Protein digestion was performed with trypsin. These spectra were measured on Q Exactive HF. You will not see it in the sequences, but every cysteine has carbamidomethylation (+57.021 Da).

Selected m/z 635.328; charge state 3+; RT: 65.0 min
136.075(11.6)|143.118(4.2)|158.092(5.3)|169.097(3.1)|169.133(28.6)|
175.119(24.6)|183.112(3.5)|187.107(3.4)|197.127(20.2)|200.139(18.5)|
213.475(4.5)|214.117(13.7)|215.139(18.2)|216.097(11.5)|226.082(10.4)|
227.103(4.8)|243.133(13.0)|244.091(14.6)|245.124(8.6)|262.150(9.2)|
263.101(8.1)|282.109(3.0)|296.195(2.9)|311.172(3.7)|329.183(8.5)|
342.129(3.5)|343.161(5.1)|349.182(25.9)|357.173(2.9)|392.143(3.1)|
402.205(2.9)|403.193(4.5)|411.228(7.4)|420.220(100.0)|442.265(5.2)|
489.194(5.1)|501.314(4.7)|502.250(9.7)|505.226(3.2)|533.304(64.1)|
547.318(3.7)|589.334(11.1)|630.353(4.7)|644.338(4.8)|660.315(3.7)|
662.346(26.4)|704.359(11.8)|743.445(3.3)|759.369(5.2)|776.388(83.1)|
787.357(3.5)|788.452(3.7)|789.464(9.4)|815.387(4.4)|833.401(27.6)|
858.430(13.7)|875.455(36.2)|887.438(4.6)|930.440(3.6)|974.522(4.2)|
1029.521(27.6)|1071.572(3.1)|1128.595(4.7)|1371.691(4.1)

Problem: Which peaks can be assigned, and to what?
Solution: 175.119 = y1 +R, 262.150 = y2 +S, 349.182 = y3 +S, 420.220 = y4 +A, 533.304 = y5 +I, 662.346 = y6 +E, 776.388 = y7 +N, 875.455 = y8 +V, 974.522 = y9 +V, 1071.572 = y10 +P, 200.139 = b2 +AK, 329.183 = b3 +E, 442.265 = b4 +L, 589.334 = b5 +F, 704.359 = b6 +D, 833.401 = b7 +E, 1029.521 = b9 +PV, 1128.595 = b10 +V, 158.092 = y1-NH3, 245.124 = y2-NH3, 402.205 = y4-H2O, 403.193 = y4-NH3, 644.338 = y6-H2O, 759.369 = y7-NH3, 858.430 = y8-NH3, 183.112 = b2-NH3, 311.172 = b3-H2O, 815.387 = b7-H2O, 169.133 = internal PV-CO, 197.127 = internal PV, 214.117 = internal VN, 215.139 = internal EL-CO, 216.097 = internal NE-CO, 226.082 = internal NE-H2O, 227.103 = internal EP, 243.133 = internal EL, 244.091 = internal NE, 263.101 = internal FD, 296.195 = internal PVV, 342.129 = internal DEP, 343.161 = internal VNE, 392.143 = internal FDE, 489.194 = internal FDEP, 505.226 = internal ELFD

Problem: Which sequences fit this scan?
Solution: AKELFDEPVVNEIASSR
Estimated confidence: 99%

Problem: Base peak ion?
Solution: Peak m/z 420.220 -> y4: the last 4 residues (ASSR), charge 1+.

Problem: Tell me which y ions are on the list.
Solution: y1, y2, y3, y4, y5, y6, y7, y8, y9 and y10.

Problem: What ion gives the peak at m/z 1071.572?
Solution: Peak at m/z 1071.572, assigned y10: the last 10 residues (PVVNEIASSR), charge 1+.

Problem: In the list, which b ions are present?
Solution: b2, b3, b4, b5, b6, b7, b9 and b10.